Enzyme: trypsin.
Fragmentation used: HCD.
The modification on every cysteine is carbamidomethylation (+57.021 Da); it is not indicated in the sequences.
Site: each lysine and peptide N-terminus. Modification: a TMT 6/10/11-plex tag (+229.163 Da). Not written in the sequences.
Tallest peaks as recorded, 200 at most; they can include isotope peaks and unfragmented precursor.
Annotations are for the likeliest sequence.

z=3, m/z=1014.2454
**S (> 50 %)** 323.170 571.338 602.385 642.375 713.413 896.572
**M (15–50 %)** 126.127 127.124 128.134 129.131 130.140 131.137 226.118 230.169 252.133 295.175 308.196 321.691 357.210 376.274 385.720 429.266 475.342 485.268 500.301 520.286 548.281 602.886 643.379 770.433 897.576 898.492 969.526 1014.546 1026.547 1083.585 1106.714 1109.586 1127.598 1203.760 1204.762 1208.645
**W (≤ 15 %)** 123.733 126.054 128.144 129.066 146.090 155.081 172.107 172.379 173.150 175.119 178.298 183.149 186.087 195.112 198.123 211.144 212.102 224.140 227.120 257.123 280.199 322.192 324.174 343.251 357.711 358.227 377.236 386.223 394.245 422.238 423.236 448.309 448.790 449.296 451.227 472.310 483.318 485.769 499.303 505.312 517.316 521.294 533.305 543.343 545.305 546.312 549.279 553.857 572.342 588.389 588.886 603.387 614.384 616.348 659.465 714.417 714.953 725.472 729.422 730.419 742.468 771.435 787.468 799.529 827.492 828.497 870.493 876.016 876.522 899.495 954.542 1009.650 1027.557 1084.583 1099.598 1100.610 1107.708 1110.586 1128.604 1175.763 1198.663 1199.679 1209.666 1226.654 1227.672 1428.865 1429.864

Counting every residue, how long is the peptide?
The peptide has 30 residues.

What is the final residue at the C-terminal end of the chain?
K, that is, lysine.

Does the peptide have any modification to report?
Reportable modification: yes; oxidation on M26.

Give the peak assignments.
ion	m/z
b6	642.38
y7-CH4SO	896.57
b5	571.34
b7	713.41
int PPGA	323.17
y10-CH4SO	1203.76
cleaved tag	230.17
b12	1127.60
tag reporter	130.14
tag reporter	126.13
b9	898.49
y1	376.27
b4	500.30
b8	770.43
tag reporter	128.13
tag reporter	127.12
y7-CH4SO 13C	897.58
y2	475.34
b6 13C	643.38
b10	969.53
tag reporter	129.13
int PGA	226.12
b12-H2O	1109.59
y10-CH4SO 13C	1204.76
b11	1026.55
tag reporter	131.14
b13-H2O	1208.65
int PPG	252.13
b3	429.27
y9-CH4SO	1106.71
int PPL	308.20
b7 13C	714.42
int AGQ	257.12
b13	1226.65
b9 13C	899.50
b12 13C	1128.60
b5 13C	572.34
b2	358.23
y13-CH4SO	1428.87
b12-H2O 13C	1110.59
a12	1099.60
b11 13C	1027.56
a9	870.49
y13-CH4SO 13C	1429.86
a12 13C	1100.61
a13	1198.66
int PGAPPL	533.31
a6	614.38
y4	659.47
b8 13C	771.44
y9-CH4SO 13C	1107.71
a4	472.31
int PGAPGA	451.23
int PPGA 13C	324.17
a5	543.34
int PGA 13C	227.12

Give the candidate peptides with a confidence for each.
{"GAAAAAAGQAGTVPPGAPGAPPLPGM(ox)AIVK": 0.90}

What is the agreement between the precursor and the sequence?
The m/z calculates to 1014.2388, so the error is +6.5 ppm.